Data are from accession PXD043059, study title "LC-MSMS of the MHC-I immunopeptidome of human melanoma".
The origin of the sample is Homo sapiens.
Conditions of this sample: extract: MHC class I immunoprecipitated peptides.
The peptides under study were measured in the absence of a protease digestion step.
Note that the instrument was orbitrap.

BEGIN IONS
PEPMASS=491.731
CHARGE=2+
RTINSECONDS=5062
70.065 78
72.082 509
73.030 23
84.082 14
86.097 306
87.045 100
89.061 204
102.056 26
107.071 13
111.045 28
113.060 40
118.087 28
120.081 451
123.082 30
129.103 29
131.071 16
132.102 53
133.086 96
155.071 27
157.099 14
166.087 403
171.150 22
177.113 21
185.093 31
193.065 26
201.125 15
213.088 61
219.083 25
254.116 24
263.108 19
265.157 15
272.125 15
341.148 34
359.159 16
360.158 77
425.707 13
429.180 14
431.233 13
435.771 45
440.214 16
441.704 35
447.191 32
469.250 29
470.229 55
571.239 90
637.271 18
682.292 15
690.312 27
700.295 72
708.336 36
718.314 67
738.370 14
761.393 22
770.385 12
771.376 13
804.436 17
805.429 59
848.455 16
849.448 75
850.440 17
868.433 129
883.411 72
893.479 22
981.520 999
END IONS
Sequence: SPSSPDFVF, probability 99%
Mods: none | Chemical formula: C46H63N9O15 | Explained intensity: 40% | Source protein: DNA repair and recombination protein RAD54-like (RAD54L, Q92698) | Protein positions: 561-569 | Species: Homo sapiens | Precursor neutral mass: 981.447 Da | Residues the ladder does not order: S1-P2, P5-D6
Fragment ions: 70.065 [imm P], 72.082 [imm V], 120.081 [imm F], 157.099 [a(2)], 166.087 [y(1)], 185.093 [b(2)], 254.116 [b(3)-H2O], 265.157 [y(2)], 272.125 [b(3)], 341.148 [b(4)-H2O], 359.159 [b(4)], 360.158 [int(PDF)], 447.191 [int(SPDF)], 571.239 [b(6)], 690.312 [a(7)], 700.295 [b(7)-H2O], 718.314 [b(7)]